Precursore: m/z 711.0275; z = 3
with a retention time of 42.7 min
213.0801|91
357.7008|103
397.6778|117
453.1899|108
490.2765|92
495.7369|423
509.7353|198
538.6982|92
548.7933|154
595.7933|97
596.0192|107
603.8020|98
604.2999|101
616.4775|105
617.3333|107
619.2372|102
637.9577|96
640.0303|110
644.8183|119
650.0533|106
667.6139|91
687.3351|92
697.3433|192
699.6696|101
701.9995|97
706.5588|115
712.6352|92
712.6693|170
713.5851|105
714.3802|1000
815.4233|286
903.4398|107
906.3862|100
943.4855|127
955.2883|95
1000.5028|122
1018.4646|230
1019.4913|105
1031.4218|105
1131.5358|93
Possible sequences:
1. DPC(+57.02)PHLGQILGQTPQNLSR | good, 90%
Elemental formula: C90H147N29O29S | Precursor mass error: -1.6 ppm | Explained intensity: 38% | Bonds covered: 7 of 18 | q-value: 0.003 | Precursor neutral mass: 2130.061 Da | Order taken from the database: D1-Q8, Q15-R19
Fragment ions:
213.0801|91 <?>
357.7008|103 <?>
397.6778|117 <?>
453.1899|108 <b8²⁺>
490.2765|92 <?>
495.7369|423 <?>
509.7353|198 <b9²⁺>
538.6982|92 <?>
548.7933|154 <?>
595.7933|97 <?>
596.0192|107 <?>
603.8020|98 <?>
604.2999|101 <?>
616.4775|105 <?>
617.3333|107 <y5>
619.2372|102 <?>
637.9577|96 <?>
640.0303|110 <?>
644.8183|119 <?>
650.0533|106 <?>
667.6139|91 <?>
687.3351|92 <?>
697.3433|192 <?>
699.6696|101 <?>
701.9995|97 <?>
706.5588|115 <?>
712.6352|92 <?>
712.6693|170 <?>
713.5851|105 <?>
714.3802|1000 <y6>
815.4233|286 <y7>
903.4398|107 <?>
906.3862|100 <?>
943.4855|127 <y8>
955.2883|95 <?>
1000.5028|122 <y9>
1018.4646|230 <b9>
1019.4913|105 <?>
1031.4218|105 <?>
1131.5358|93 <b10>

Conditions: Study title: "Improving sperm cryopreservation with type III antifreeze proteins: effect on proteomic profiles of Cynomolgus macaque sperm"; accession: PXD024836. Washed sperm were sonicated in lysis buffer, and protein was quantified by BCA and digested with trypsin. Peptides were separated on a 25 cm C18 column with a nanoElute UHPLC and analysed label-free on a timsTOF Pro in PASEF mode. Conditions of this sample: organism: Macaca fascicularis; material: sperm. Digestion protease: trypsin. Measurements were performed with timsTOF Pro as the instrument.